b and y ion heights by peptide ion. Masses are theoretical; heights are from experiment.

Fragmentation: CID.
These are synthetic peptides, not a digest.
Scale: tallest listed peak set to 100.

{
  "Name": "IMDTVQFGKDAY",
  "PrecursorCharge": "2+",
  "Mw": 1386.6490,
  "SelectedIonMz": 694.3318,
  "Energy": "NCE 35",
  "MZ": [245.13, 253.12, 360.16, 368.15, 461.21, 464.23, 496.24, 510.76, 514.76, 553.26, 560.27, 568.28, 572.27, 603.79, 637.79, 688.33, 700.33, 828.39, 835.40, 892.42, 927.46, 1020.52, 1028.50, 1135.55, 1143.53, 1206.58, 1274.57],
  "height": [5.8, 5.3, 7.9, 4.2, 9.5, 0.3, 11.6, 1.2, 3.1, 39.2, 29.9, 65.3, 3.1, 100.0, 3.3, 0.2, 11.3, 38.6, 18.7, 5.9, 11.7, 8.9, 7.0, 16.1, 24.1, 46.5, 1.6],
  "ion": ["b2", "y2", "b3", "y3", "b4", "y8²⁺", "y4", "b9²⁺", "y9²⁺", "y5", "b5", "b10²⁺", "y10²⁺", "b11²⁺", "y11²⁺", "b6", "y6", "y7", "b7", "b8", "y8", "b9", "y9", "b10", "y10", "b11", "y11"]
}

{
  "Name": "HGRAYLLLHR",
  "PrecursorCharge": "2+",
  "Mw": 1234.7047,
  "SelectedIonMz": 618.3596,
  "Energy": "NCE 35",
  "MZ": [175.12, 195.09, 293.15, 312.18, 326.22, 351.19, 406.23, 422.23, 425.26, 443.27, 462.77, 521.32, 531.30, 538.35, 549.83, 651.43, 698.37, 811.46, 814.49, 885.53, 924.54, 1041.63, 1061.60, 1098.65],
  "height": [9.7, 4.9, 1.5, 7.7, 0.9, 11.2, 7.8, 4.6, 6.7, 3.6, 13.1, 21.0, 30.5, 12.0, 20.5, 9.0, 9.5, 22.4, 18.0, 49.8, 58.2, 0.3, 100.0, 0.7],
  "ion": ["y1", "b2", "b5²⁺", "y2", "y5²⁺", "b3", "b7²⁺", "b4", "y3", "y7²⁺", "b8²⁺", "y8²⁺", "b9²⁺", "y4", "y9²⁺", "y5", "b6", "b7", "y6", "y7", "b8", "y8", "b9", "y9"]
}

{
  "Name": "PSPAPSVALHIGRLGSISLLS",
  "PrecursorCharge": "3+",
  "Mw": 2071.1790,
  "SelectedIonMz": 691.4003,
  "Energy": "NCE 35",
  "MZ": [219.13, 332.22, 353.18, 419.25, 450.23, 473.29, 479.26, 532.33, 535.80, 537.27, 558.34, 564.31, 619.37, 626.87, 636.34, 642.36, 676.39, 698.91, 707.37, 727.42, 768.47, 770.93, 789.47, 820.46, 827.48, 860.51, 870.99, 896.03, 927.53, 945.57, 957.52, 988.07, 1002.59, 1070.60, 1115.68, 1127.62, 1252.74, 1283.72, 1453.83],
  "height": [4.5, 4.0, 6.9, 8.0, 3.3, 2.4, 16.3, 8.0, 6.2, 4.0, 15.4, 5.4, 27.7, 47.1, 16.4, 27.1, 28.5, 1.4, 4.2, 13.8, 2.5, 10.0, 5.1, 5.5, 51.4, 91.7, 30.1, 14.7, 78.4, 100.0, 3.5, 20.9, 17.1, 3.6, 8.6, 1.0, 2.5, 2.1, 0.4],
  "ion": ["y2", "y3", "b4", "y4", "b5", "y9²⁺", "b10²⁺", "y5", "b11²⁺", "b6", "y11²⁺", "b12²⁺", "y6", "y12²⁺", "b7", "b13²⁺", "y7", "b14²⁺", "b8", "b15²⁺", "y15²⁺", "b16²⁺", "y8", "b9", "b17²⁺", "y17²⁺", "b18²⁺", "y18²⁺", "b19²⁺", "y9", "b10", "y20²⁺", "y10", "b11", "y11", "b12", "y12", "b13", "b15"]
}

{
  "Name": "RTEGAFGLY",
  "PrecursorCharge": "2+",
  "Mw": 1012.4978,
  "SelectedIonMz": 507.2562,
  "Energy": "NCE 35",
  "MZ": [182.08, 258.13, 258.16, 295.17, 331.67, 352.19, 360.18, 387.20, 416.72, 444.22, 499.26, 515.26, 570.29, 627.31, 662.33, 719.35, 756.36, 832.43, 857.40],
  "height": [43.7, 1.7, 1.7, 11.8, 0.2, 13.5, 6.4, 2.5, 60.5, 1.3, 23.4, 16.0, 0.5, 1.5, 26.0, 32.1, 1.8, 100.0, 0.1],
  "ion": ["y1", "b5²⁺", "b2", "y2", "b6²⁺", "y3", "b7²⁺", "b3", "b8²⁺", "b4", "y4", "b5", "y5", "y6", "b6", "b7", "y7", "b8", "y8"]
}

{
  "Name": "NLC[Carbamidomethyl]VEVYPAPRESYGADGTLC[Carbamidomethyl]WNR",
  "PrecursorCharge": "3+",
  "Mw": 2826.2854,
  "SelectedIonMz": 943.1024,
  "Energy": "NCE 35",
  "MZ": [289.16, 318.14, 388.16, 425.21, 475.24, 487.23, 511.23, 546.75, 575.26, 616.28, 635.27, 650.33, 656.79, 700.31, 714.85, 715.34, 748.36, 758.37, 839.90, 842.88, 849.40, 878.41, 891.40, 903.93, 906.43, 926.92, 961.44, 975.45, 975.46, 1021.45, 1040.48, 1046.50, 1056.98, 1092.49, 1143.55, 1149.51, 1171.04, 1177.03, 1220.57, 1270.07, 1299.65, 1312.57, 1327.09, 1357.13, 1399.61, 1428.69, 1515.73, 1528.65, 1678.79, 1684.75, 1735.81, 1806.85, 1921.87],
  "height": [0.2, 0.1, 4.5, 0.1, 0.9, 2.8, 0.6, 0.1, 0.7, 4.2, 3.5, 0.3, 0.6, 0.4, 0.6, 9.3, 2.4, 0.6, 2.4, 0.9, 1.8, 16.6, 8.9, 5.0, 7.9, 3.0, 1.9, 100.0, 100.0, 3.3, 2.7, 3.3, 80.2, 1.2, 0.2, 3.2, 62.0, 2.4, 40.5, 1.9, 0.6, 0.7, 0.8, 0.3, 0.3, 0.3, 0.4, 0.1, 0.2, 0.2, 0.1, 0.1, 0.1],
  "ion": ["y2", "y4²⁺", "b3", "y6²⁺", "y3", "b4", "y8²⁺", "y9²⁺", "y10²⁺", "b5", "y4", "b11²⁺", "y11²⁺", "y12²⁺", "b12²⁺", "b6", "y5", "b13²⁺", "b14²⁺", "y14²⁺", "y6", "b7", "y15²⁺", "b16²⁺", "y7", "y16²⁺", "b17²⁺", "y17²⁺", "b8", "y8", "b19²⁺", "b9", "y18²⁺", "y9", "b10", "y10", "y20²⁺", "b21²⁺", "y21²⁺", "b22²⁺", "b11", "y11", "b23²⁺", "y23²⁺", "y12", "b12", "b13", "y13", "b14", "y14", "b15", "b16", "b17"]
}

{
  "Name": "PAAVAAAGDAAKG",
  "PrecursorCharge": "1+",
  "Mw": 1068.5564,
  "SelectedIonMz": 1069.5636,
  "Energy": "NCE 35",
  "MZ": [339.20, 346.21, 410.24, 461.24, 481.28, 518.26, 552.31, 589.29, 609.34, 660.33, 724.36, 731.37, 795.40, 830.44, 866.44, 901.47, 972.51, 994.53],
  "height": [9.4, 3.5, 17.7, 2.0, 32.9, 16.8, 34.3, 24.9, 23.0, 29.3, 97.6, 31.0, 73.4, 15.7, 100.0, 19.6, 3.9, 73.7],
  "ion": ["b4", "y4", "b5", "y5", "b6", "y6", "b7", "y7", "b8", "y8", "b9", "y9", "b10", "y10", "b11", "y11", "y12", "b12"]
}

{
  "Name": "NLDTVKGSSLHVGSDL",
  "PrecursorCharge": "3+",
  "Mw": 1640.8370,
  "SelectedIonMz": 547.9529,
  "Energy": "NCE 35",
  "MZ": [228.13, 247.13, 314.16, 334.16, 336.19, 343.16, 370.70, 391.18, 408.22, 414.22, 444.21, 451.73, 486.24, 490.25, 508.27, 543.28, 576.80, 599.82, 626.34, 627.31, 650.35, 654.85, 671.37, 707.86, 728.39, 740.39, 755.88, 764.40, 815.43, 827.43, 914.46, 971.48, 1015.54, 1099.57, 1152.60],
  "height": [6.0, 0.6, 0.1, 0.4, 0.5, 1.2, 0.4, 1.0, 0.4, 1.0, 3.9, 0.4, 0.5, 2.9, 1.2, 0.1, 0.7, 2.8, 1.2, 1.5, 10.1, 1.8, 1.1, 100.0, 1.8, 1.3, 53.0, 4.5, 0.3, 0.7, 0.2, 0.6, 0.1, 0.1, 0.1],
  "ion": ["b2", "y2", "y6²⁺", "y3", "b6²⁺", "b3", "y7²⁺", "y4", "b8²⁺", "y8²⁺", "b4", "b9²⁺", "y10²⁺", "y5", "b10²⁺", "b5", "b11²⁺", "y12²⁺", "b12²⁺", "y6", "y13²⁺", "b13²⁺", "b6", "y14²⁺", "b7", "y7", "b15²⁺", "y15²⁺", "b8", "y8", "y9", "y10", "b10", "y11", "b11"]
}

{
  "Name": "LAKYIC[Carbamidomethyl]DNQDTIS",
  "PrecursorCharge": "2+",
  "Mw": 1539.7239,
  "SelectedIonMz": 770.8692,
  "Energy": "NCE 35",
  "MZ": [219.13, 313.22, 320.18, 375.20, 435.21, 476.29, 563.27, 589.37, 611.28, 661.81, 677.31, 678.81, 714.33, 718.35, 749.40, 792.34, 864.43, 952.37, 978.47, 1065.45, 1106.53, 1221.56, 1228.52, 1322.60, 1356.61, 1435.69],
  "height": [1.2, 7.2, 2.2, 0.2, 2.8, 11.9, 4.6, 69.0, 9.9, 100.0, 9.1, 6.1, 2.8, 83.6, 33.4, 5.2, 24.3, 41.6, 11.5, 6.6, 22.1, 19.6, 12.4, 28.7, 2.4, 0.2],
  "ion": ["y2", "b3", "y3", "b6²⁺", "y4", "b4", "y5", "b5", "b10²⁺", "b11²⁺", "y6", "y11²⁺", "y12²⁺", "b12²⁺", "b6", "y7", "b7", "y8", "b8", "y9", "b9", "b10", "y10", "b11", "y11", "b12"]
}

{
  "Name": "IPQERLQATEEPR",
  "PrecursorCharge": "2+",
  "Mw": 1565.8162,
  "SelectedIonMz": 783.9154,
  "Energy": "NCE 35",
  "MZ": [272.17, 339.20, 351.67, 369.22, 401.21, 415.70, 433.25, 468.25, 472.25, 519.29, 530.26, 550.30, 614.82, 624.35, 631.30, 648.33, 678.85, 696.86, 702.34, 727.37, 737.43, 830.40, 865.49, 936.53, 943.48, 1037.57, 1099.59, 1166.62, 1228.63, 1295.66, 1356.69, 1392.71, 1453.74],
  "height": [45.1, 0.7, 0.1, 0.2, 7.8, 0.1, 0.1, 1.5, 3.5, 0.3, 2.0, 12.8, 4.0, 4.1, 4.0, 0.8, 4.4, 1.0, 6.0, 8.8, 2.0, 4.0, 4.6, 3.4, 9.4, 2.2, 1.4, 29.1, 0.5, 100.0, 0.2, 2.2, 0.1],
  "ion": ["y2", "b3", "y6²⁺", "b6²⁺", "y3", "y7²⁺", "b7²⁺", "b4", "y8²⁺", "b9²⁺", "y4", "y9²⁺", "y10²⁺", "b5", "y5", "b11²⁺", "y11²⁺", "b12²⁺", "y6", "y12²⁺", "b6", "y7", "b7", "b8", "y8", "b9", "y9", "b10", "y10", "b11", "y11", "b12", "y12"]
}

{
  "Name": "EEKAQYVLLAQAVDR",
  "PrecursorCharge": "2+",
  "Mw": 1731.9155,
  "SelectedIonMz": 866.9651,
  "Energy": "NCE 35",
  "MZ": [259.09, 290.15, 387.19, 389.21, 443.26, 458.22, 460.25, 481.25, 492.80, 573.31, 574.33, 586.28, 588.31, 637.34, 638.36, 659.35, 672.86, 673.88, 722.40, 749.35, 772.43, 802.44, 848.41, 885.52, 961.50, 984.58, 1074.58, 1145.62, 1147.65, 1273.68, 1275.71, 1344.72, 1346.74, 1443.78, 1474.84, 1558.81],
  "height": [0.7, 4.1, 3.4, 6.7, 0.9, 12.2, 19.7, 1.6, 1.0, 3.5, 1.2, 11.1, 33.1, 0.8, 0.7, 100.0, 1.0, 0.8, 0.8, 12.9, 70.2, 43.5, 21.8, 99.7, 16.7, 69.6, 31.5, 20.1, 73.8, 11.3, 47.8, 5.2, 45.4, 6.1, 1.3, 13.9],
  "ion": ["b2", "y2", "b3", "y3", "y8²⁺", "b4", "y4", "b8²⁺", "y9²⁺", "b10²⁺", "y10²⁺", "b5", "y5", "b11²⁺", "y11²⁺", "y6", "b12²⁺", "y12²⁺", "b13²⁺", "b6", "y7", "y14²⁺", "b7", "y8", "b8", "y9", "b9", "b10", "y10", "b11", "y11", "b12", "y12", "b13", "y13", "b14"]
}

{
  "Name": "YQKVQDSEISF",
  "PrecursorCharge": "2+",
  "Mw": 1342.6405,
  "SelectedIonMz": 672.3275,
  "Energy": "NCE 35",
  "MZ": [253.12, 292.13, 366.20, 420.22, 425.21, 489.73, 495.24, 519.29, 526.77, 546.27, 582.28, 589.79, 647.35, 697.30, 762.38, 825.36, 849.41, 924.43, 978.45, 1052.53, 1091.54, 1178.57, 1180.58],
  "height": [47.5, 29.6, 10.8, 12.3, 1.4, 8.3, 4.8, 24.6, 0.5, 31.7, 12.2, 71.4, 41.1, 9.4, 25.3, 15.3, 10.7, 19.8, 32.1, 44.6, 100.0, 3.9, 0.3],
  "ion": ["y2", "b2", "y3", "b3", "b7²⁺", "b8²⁺", "y4", "b4", "y9²⁺", "b9²⁺", "y5", "b10²⁺", "b5", "y6", "b6", "y7", "b7", "y8", "b8", "y9", "b9", "b10", "y10"]
}

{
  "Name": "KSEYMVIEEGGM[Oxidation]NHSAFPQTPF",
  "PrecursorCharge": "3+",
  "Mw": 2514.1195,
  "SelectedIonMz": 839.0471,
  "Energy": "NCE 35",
  "MZ": [263.14, 320.14, 345.18, 364.19, 426.22, 492.25, 508.24, 516.25, 555.26, 573.27, 589.30, 612.28, 639.28, 646.79, 675.30, 736.37, 738.35, 768.33, 807.40, 811.35, 832.85, 851.43, 854.87, 889.40, 890.39, 894.44, 963.92, 980.48, 1004.45, 1012.45, 1031.49, 1076.48, 1085.98, 1109.52, 1127.00, 1145.54, 1150.50, 1166.54, 1175.53, 1194.02, 1223.56, 1292.57, 1349.59, 1370.60, 1406.62, 1484.64, 1621.70, 1664.70, 1779.77],
  "height": [8.9, 0.2, 0.1, 2.9, 0.1, 0.2, 0.2, 0.1, 1.0, 0.7, 22.1, 0.3, 0.3, 0.5, 0.8, 4.1, 1.4, 0.9, 1.8, 4.0, 0.1, 0.8, 0.8, 1.0, 10.5, 0.2, 100.0, 0.8, 0.4, 2.3, 0.3, 16.7, 0.7, 2.1, 86.0, 0.3, 0.2, 0.3, 0.6, 0.5, 0.1, 0.1, 0.1, 0.1, 0.1, 0.1, 0.1, 0.1, 0.1],
  "ion": ["y2", "b5²⁺", "b3", "y3", "b7²⁺", "y4", "b4", "y9²⁺", "b9²⁺", "y10²⁺", "y5", "b11²⁺", "b5", "y11²⁺", "y12²⁺", "y6", "b6", "y14²⁺", "y7", "b14²⁺", "y15²⁺", "b7", "b15²⁺", "y16²⁺", "b16²⁺", "y8", "b17²⁺", "b8", "y18²⁺", "b18²⁺", "y9", "b19²⁺", "y19²⁺", "b9", "b20²⁺", "y10", "y20²⁺", "b10", "b21²⁺", "y21²⁺", "b11", "y11", "y12", "b12", "y13", "b13", "b14", "y15", "b16"]
}

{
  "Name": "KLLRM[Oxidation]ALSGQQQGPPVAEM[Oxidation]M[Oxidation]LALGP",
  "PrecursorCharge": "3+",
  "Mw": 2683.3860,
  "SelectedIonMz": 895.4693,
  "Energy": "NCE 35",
  "MZ": [256.19, 286.18, 355.27, 357.21, 365.23, 465.28, 470.30, 493.79, 511.37, 557.82, 617.33, 621.85, 658.41, 685.88, 714.39, 729.44, 762.92, 764.37, 811.45, 842.53, 860.98, 896.50, 929.56, 961.02, 964.45, 986.58, 1034.54, 1063.52, 1108.06, 1114.64, 1160.57, 1164.60, 1165.57, 1200.12, 1242.70, 1256.66, 1257.62, 1278.65, 1285.17, 1314.64, 1370.76, 1427.78, 1442.70, 1524.83, 1570.76, 1698.82, 1755.84, 1842.87, 1921.03, 1955.96],
  "height": [0.1, 1.5, 0.3, 0.7, 0.3, 1.3, 0.4, 0.6, 0.7, 2.5, 0.7, 3.5, 0.7, 11.9, 5.7, 1.5, 3.5, 2.6, 3.1, 8.7, 21.4, 0.1, 0.8, 2.2, 4.2, 0.9, 3.8, 1.3, 5.6, 0.9, 0.9, 13.8, 6.1, 63.3, 0.8, 100.0, 41.4, 0.5, 47.4, 3.4, 0.3, 0.3, 0.4, 0.1, 0.7, 0.1, 0.1, 0.1, 0.1, 0.1],
  "ion": ["b4²⁺", "y3", "b3", "y4", "b6²⁺", "b8²⁺", "y5", "b9²⁺", "b4", "b10²⁺", "y6", "b11²⁺", "b5", "b12²⁺", "b13²⁺", "b6", "b14²⁺", "y7", "b15²⁺", "b7", "b16²⁺", "b17²⁺", "b8", "b18²⁺", "y9", "b9", "b19²⁺", "y10", "b20²⁺", "b10", "y11", "b21²⁺", "y22²⁺", "b22²⁺", "b11", "b23²⁺", "y12", "y24²⁺", "b24²⁺", "y13", "b12", "b13", "y14", "b14", "y15", "y16", "y17", "y18", "b18", "y19"]
}